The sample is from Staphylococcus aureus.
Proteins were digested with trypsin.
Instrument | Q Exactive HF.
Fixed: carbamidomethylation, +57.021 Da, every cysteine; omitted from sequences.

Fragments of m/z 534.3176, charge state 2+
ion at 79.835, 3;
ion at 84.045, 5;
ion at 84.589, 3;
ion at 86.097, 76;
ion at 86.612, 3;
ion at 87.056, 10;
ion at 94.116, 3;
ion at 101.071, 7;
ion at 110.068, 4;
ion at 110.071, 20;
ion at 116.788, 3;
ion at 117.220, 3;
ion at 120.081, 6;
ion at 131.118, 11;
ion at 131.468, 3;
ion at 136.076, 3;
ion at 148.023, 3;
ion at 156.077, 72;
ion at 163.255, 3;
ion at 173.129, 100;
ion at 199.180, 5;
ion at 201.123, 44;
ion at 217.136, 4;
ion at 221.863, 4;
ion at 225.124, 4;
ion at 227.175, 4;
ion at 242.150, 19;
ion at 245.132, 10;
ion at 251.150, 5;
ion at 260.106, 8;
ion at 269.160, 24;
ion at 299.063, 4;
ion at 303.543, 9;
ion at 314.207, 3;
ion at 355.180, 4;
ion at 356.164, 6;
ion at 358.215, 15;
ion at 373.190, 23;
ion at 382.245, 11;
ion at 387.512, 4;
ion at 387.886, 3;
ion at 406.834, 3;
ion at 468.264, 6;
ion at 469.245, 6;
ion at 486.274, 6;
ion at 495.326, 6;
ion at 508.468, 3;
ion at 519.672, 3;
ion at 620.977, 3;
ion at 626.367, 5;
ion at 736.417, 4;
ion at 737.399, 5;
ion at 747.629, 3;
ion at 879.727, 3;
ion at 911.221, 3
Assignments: {"156.077": "y1 +H", "269.160": "y2 +L", "382.245": "y3 +L", "495.326": "y4 +L", "626.367": "y5 +M", "201.123": "b2 +SL", "314.207": "b3 +L", "251.150": "y2-H2O", "737.399": "y6-NH3", "173.129": "a2", "199.180": "internal LL-CO", "217.136": "internal ML-CO", "227.175": "internal LL", "242.150": "internal LQ", "245.132": "internal ML", "260.106": "internal QM", "358.215": "internal MLL", "373.190": "internal LQM", "486.274": "internal LLQM", "84.045": "Imm-Q-NH3", "86.097": "Imm-L/I", "101.071": "Imm-Q", "110.071": "Imm-H"}
Putative peptide: SLLQMLLLH
Conf.: confident, 99%
Chemical formula: C49H86N12O12S
Calculated monoisotopic mass: 1066.6209 Da
Precursor mass error: -0.2 ppm
Matched intensity: 78%
Backbone bonds with an ion: 7 of 8
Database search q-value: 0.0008
Neutral mass: 1066.621 Da
Cleavage: one end was not made by the enzyme